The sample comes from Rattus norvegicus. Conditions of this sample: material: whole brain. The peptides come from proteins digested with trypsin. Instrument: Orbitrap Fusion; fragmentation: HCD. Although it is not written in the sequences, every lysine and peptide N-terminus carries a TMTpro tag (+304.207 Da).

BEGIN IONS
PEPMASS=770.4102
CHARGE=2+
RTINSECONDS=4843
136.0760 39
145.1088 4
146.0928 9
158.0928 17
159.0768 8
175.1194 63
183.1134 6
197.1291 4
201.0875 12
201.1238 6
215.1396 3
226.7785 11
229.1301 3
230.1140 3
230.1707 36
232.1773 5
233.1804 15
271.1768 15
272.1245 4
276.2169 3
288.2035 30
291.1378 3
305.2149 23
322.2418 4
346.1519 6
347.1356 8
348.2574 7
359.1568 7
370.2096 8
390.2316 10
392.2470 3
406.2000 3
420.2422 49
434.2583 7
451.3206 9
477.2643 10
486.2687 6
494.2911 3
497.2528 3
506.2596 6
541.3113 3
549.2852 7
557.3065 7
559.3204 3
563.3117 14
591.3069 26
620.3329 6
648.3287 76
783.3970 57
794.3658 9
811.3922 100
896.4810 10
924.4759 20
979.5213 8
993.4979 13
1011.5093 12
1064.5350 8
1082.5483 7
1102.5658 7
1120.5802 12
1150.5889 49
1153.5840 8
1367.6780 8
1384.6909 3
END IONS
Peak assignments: 158.0928 (y1-NH3); 175.1194 (y1); 230.1140 (internal SAA); 271.1768 (y2-NH3); 272.1245 (internal AAE); 288.2035 (y2); 305.2149 (tag ion); 359.1568 (internal SAAE); 392.2470 (a1); 420.2422 (b1); 477.2643 (b2); 541.3113 (y5-H2O); 559.3204 (y5); 563.3117 (a3); 591.3069 (b3); 620.3329 (a4); 648.3287 (b4); 1102.5658 (y11-H2O); 1120.5802 (y11)
Suggested sequence: DGNGFVSAAELR (prob. 99%)
Modified residues: only the fixed ones
Calculated monoisotopic mass: 1538.8014 Da
Error: +2.9 ppm
Bonds covered: 7 of 11
Source protein: Calmodulin-like protein 3 (Calml3, Q5U206)
Precursor neutral mass: 1538.806 Da
Order not shown by the fragments: F5-S7, A8-E10